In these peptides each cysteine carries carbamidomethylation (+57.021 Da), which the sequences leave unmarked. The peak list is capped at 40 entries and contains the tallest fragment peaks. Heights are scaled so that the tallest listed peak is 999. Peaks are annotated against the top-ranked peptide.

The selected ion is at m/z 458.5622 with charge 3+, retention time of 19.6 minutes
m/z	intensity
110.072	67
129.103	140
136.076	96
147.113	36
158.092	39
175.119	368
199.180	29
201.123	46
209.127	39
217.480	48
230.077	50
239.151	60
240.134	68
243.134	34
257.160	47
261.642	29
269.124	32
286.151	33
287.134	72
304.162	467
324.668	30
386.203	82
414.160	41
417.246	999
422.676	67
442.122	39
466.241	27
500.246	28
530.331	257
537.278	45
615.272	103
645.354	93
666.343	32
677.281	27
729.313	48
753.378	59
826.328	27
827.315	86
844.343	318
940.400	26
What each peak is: y1+ +R = 175.119, y2+ +E = 304.162, y3+ +I = 417.246, y3++ = 209.127, y4+ +L = 530.331, y5+ +D = 645.354, b2+ +KQ = 257.160, b3+ +E = 386.203, b5+ +GG = 500.246, b6+ +D = 615.272, b7+ +N = 729.313, b8+ +D = 844.343, b8++ = 422.676, y1-NH3+ = 158.092, y2-H2O+ = 286.151, y2-NH3+ = 287.134, b2-H2O+ = 239.151, b2-NH3+ = 240.134, b8-H2O+ = 826.328, b8-NH3+ = 827.315, b8-NH3++ = 414.160, b9-NH3+ = 940.400, internal DN = 230.077, internal IE = 243.134
Best hit: KQEGGDNDLIER (99%)
Modified residues: none; Molecular formula: C55H92N18O23; Monoisotopic mass: 1372.6583 Da; Precursor mass error: +4.7 ppm; Bonds covered: 9 of 11; Protein: Adenylosuccinate lyase (ADSL, P30566); Position in protein: 415-426; Precursor neutral mass: 1372.665 Da; Stretches of unproven order: K1-Q2

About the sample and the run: Species of origin: Homo sapiens. Proteolysis: trypsin. Instrument = Q Exactive; fragmentation = HCD.